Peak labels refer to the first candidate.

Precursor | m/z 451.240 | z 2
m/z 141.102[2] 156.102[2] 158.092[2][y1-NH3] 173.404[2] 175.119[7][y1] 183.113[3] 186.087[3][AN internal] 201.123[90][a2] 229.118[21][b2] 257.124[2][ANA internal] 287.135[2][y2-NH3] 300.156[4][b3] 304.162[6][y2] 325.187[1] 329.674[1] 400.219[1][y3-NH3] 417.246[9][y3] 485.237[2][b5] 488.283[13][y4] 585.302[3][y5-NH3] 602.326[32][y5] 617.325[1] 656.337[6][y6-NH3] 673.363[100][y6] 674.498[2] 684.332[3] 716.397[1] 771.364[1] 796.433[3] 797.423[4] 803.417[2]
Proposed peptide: DIANAIER
Estimated confidence: high, 99%
Close rivals: none in contention
Modified residues: none; Monoisotopic mass: 900.4665 Da; Explained intensity: 91%; Bonds covered: 6 of 7; Source protein: Transcription termination factor Rho (rho, A0A0D8FWA6); Taxon: Ferrimicrobium acidiphilum; Measured neutral mass: 900.465 Da; Order taken from the database: D1-I2

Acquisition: The sample under study is from Ferrimicrobium acidiphilum DSM 19497. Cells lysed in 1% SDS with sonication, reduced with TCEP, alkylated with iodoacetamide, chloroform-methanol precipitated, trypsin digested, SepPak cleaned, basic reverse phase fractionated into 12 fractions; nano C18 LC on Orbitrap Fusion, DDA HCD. Recorded for this sample: strain: DSM 19497; material: cells. Proteins were cut into peptides with trypsin. The peptide ions were fragmented by HCD; the mass spectrometer was Orbitrap Fusion.